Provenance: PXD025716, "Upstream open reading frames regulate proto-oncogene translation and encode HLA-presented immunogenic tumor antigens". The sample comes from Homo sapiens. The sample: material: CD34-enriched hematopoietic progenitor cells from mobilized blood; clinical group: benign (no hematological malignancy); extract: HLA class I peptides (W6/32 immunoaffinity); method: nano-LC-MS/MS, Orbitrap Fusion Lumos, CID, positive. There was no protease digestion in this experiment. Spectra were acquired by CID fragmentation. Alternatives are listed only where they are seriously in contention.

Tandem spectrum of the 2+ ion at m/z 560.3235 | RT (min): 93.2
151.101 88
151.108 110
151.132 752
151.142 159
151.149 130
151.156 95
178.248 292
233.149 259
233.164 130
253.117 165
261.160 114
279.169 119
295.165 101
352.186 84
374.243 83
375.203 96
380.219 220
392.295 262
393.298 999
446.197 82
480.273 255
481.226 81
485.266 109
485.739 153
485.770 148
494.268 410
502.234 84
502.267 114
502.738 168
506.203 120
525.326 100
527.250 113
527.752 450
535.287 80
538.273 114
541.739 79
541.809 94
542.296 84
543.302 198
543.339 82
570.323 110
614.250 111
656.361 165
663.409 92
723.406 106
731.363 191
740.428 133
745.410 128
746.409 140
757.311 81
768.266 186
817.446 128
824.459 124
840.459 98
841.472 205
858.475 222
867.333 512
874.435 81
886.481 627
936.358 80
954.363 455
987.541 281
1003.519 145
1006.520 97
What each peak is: 380.219 y3; 841.472 b9; 740.428 b8; 817.446 y8-NH3; 824.459 b9-NH3; 279.169 y2; 261.160 y2-H2O; 570.323 b6; 723.406 b8-NH3; 663.409 y6
Leading candidate: TLAGNLGLTFL (90%)
Calculated monoisotopic mass: 1118.6336 Da; Precursor error: -1.0 ppm; Bond coverage: 4 of 10; Protein match: N-acetylmuramoyl-L-alanine amidase (PGLYRP2, Q96PD5); Location: 222-232; Neutral mass: 1118.632 Da; Stretches of unproven order: T1-N5, G7-L8, F10-L11